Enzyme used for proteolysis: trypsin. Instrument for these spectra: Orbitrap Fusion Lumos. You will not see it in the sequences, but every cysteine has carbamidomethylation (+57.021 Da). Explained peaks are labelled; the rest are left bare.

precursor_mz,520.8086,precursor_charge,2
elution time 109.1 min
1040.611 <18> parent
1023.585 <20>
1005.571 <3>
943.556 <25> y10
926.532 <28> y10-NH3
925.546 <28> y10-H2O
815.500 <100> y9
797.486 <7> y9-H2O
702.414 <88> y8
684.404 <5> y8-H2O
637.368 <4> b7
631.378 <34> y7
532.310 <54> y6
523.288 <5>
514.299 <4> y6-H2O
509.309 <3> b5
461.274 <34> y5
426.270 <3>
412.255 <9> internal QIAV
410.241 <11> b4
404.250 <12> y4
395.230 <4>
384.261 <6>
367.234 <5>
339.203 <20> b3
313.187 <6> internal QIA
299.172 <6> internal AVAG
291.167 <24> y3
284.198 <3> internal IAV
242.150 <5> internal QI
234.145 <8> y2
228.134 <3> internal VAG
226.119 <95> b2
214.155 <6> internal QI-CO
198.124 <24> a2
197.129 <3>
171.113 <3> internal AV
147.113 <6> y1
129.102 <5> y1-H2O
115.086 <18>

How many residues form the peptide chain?
It contains 11 residues.

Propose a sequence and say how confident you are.
PQIAVAGLGSK
Probability correct: 0.99

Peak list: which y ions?
y1, y2, y3, y4, y5, y6, y7, y8, y9 and y10.

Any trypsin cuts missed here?
Missed cleavages: none.

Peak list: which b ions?
b2, b3, b4, b5 and b7.